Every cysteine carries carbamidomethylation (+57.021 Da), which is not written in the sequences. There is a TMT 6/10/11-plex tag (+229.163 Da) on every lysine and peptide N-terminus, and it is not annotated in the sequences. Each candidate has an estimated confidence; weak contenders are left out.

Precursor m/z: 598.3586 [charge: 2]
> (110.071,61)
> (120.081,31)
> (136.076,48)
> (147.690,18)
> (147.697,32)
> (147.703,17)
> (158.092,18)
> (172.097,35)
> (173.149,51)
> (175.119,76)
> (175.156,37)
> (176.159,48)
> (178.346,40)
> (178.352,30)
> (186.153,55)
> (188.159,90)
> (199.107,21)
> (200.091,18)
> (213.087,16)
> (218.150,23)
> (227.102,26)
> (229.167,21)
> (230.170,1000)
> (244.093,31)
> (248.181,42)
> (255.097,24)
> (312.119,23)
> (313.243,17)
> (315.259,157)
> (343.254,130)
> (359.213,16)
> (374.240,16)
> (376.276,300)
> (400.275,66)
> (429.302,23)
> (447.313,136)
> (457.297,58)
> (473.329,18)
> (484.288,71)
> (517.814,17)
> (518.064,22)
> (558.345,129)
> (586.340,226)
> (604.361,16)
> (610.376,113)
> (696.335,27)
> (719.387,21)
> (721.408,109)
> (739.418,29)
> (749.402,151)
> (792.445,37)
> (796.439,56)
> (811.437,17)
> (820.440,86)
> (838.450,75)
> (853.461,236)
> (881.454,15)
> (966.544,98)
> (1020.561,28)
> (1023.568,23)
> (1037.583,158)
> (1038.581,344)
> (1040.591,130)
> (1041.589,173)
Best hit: LGGEYAK
Match confidence: confident, 99%
PTMs: only the fixed ones | Formula: C49[13C]8H92N10[15N]2O15 | Matched intensity: 59% | Backbone bonds with an ion: 6 of 6 | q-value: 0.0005 | Order not fixed by the main ion series: none
Labelled peaks:
> (110.071,61) none
> (120.081,31) none
> (136.076,48) immonium Y
> (147.690,18) none
> (147.697,32) none
> (147.703,17) none
> (158.092,18) none
> (172.097,35) none
> (173.149,51) none
> (175.119,76) none
> (175.156,37) none
> (176.159,48) none
> (178.346,40) none
> (178.352,30) none
> (186.153,55) none
> (188.159,90) none
> (199.107,21) none
> (200.091,18) none
> (213.087,16) none
> (218.150,23) none
> (227.102,26) none
> (229.167,21) none
> (230.170,1000) whole tag
> (244.093,31) int(GGE)
> (248.181,42) none
> (255.097,24) none
> (312.119,23) none
> (313.243,17) none
> (315.259,157) a(1)
> (343.254,130) b(1)
> (359.213,16) none
> (374.240,16) none
> (376.276,300) y(1)
> (400.275,66) b(2)
> (429.302,23) a(3)
> (447.313,136) y(2)
> (457.297,58) b(3)
> (473.329,18) none
> (484.288,71) none
> (517.814,17) none
> (518.064,22) none
> (558.345,129) a(4)
> (586.340,226) b(4)
> (604.361,16) none
> (610.376,113) y(3)
> (696.335,27) none
> (719.387,21) none
> (721.408,109) y(4)-18
> (739.418,29) y(4)
> (749.402,151) b(5)
> (792.445,37) a(6)
> (796.439,56) y(5)
> (811.437,17) none
> (820.440,86) b(6)
> (838.450,75) none
> (853.461,236) y(6)
> (881.454,15) none
> (966.544,98) none
> (1020.561,28) none
> (1023.568,23) none
> (1037.583,158) none
> (1038.581,344) none
> (1040.591,130) none
> (1041.589,173) none

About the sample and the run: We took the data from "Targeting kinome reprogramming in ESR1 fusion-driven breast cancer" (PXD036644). The study's record names Homo sapiens and Mus musculus. Conditions of this sample: material: patient-derived xenograft tumor; clinical group: ER-positive breast cancer; fraction: 05. Protease used: trypsin. Acquisition details: instrument LTQ Orbitrap, fragmentation HCD.